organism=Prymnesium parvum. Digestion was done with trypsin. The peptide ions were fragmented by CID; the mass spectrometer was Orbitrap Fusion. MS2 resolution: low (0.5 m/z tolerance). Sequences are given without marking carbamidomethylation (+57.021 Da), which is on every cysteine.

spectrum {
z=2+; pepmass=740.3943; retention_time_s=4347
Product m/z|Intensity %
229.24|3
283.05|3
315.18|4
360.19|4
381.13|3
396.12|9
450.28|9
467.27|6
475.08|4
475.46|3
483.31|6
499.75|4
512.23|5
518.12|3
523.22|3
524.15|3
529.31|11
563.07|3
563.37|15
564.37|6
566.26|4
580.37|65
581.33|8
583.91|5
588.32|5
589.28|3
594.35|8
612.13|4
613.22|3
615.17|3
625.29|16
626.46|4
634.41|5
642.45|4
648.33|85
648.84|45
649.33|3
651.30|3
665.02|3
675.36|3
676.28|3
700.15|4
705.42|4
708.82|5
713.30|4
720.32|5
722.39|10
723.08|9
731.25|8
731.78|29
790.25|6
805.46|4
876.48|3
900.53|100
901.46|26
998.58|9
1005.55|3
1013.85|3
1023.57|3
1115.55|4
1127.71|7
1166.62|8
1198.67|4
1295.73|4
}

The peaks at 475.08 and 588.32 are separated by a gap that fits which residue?
They sit 113.24 apart, and that matches leucine or isoleucine (L/I) (residue mass 113.08).

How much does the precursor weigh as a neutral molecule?
Neutral mass: 1478.774 Da; formula: (m/z − 1.00728) × 2.

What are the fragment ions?
900.53 y8
648.33 y12(2+)
580.37 b6
901.46 y8 13C
563.37 b6-NH3
450.28 b5-NH3
731.25 precursor-H2O(2+)
581.33 b6 13C
1127.71 y10
467.27 b5
588.32 y5
805.46 b8
475.08 y4
1198.67 y11
1295.73 y12
675.36 y6
1005.55 b10
229.24 y2-NH3

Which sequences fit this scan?
ALPANIPQSINDAR - almost certain

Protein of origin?
Ubiquinone biosynthesis protein (AB1Y20_015443, A0AB34K079), residues 161 to 174.

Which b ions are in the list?
b5, b6, b8 and b10.

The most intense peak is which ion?
The m/z 900.53 peak is y8, meaning the last 8 residues (PQSINDAR), charge 1+.